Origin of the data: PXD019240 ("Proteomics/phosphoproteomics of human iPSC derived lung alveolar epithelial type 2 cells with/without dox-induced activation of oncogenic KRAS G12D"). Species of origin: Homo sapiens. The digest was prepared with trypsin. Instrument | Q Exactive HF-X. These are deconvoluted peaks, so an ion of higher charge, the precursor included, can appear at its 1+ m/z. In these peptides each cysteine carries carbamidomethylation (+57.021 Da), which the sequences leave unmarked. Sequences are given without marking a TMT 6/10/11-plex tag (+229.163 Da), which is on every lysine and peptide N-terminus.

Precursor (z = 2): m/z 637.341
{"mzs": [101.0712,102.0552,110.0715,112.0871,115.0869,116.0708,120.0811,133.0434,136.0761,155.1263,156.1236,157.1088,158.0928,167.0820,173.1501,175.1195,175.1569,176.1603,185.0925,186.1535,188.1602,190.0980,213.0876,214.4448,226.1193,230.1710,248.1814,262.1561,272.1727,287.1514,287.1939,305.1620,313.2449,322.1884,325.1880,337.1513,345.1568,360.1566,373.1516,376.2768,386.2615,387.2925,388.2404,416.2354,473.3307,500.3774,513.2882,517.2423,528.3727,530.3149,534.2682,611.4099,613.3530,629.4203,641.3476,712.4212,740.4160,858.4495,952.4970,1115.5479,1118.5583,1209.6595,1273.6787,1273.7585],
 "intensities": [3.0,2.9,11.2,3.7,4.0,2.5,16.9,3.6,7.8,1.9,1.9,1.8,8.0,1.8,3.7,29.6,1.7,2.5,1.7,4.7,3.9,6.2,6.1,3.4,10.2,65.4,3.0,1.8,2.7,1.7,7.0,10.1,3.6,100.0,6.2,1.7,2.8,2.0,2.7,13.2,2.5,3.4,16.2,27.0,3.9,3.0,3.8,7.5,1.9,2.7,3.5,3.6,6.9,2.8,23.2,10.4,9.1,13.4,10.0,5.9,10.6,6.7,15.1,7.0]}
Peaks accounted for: 322.1884 is y2, 230.1710 is whole tag, 175.1195 is y1, 416.2354 is b2, 641.3476 is b4, 120.0811 is immonium F, 388.2404 is a2, 1273.6787 is precursor, 858.4495 is y7, 712.4212 is a5, 226.1193 is internal-PQ, 305.1620 is y2-17, 952.4970 is b7, 740.4160 is b5, 158.0928 is y1-17, 517.2423 is y4-17, 287.1939 is b1, 613.3530 is a4, 325.1880 is internal-PQV, 213.0876 is internal-PD, 513.2882 is b3, 112.0871 is immonium R-17, 534.2682 is y4, 101.0712 is immonium Q, 102.0552 is immonium E, 360.1566 is internal-PDF, 157.1088 is y1-18, 185.0925 is internal-PD-28
Top candidate: GEPQVPDFR
Probability correct: 0.99
Runners-up: none close
Bonds covered: 7 of 8; Source protein: Rho guanine nucleotide exchange factor 1 (ARHGEF1, Q92888); Species: Homo sapiens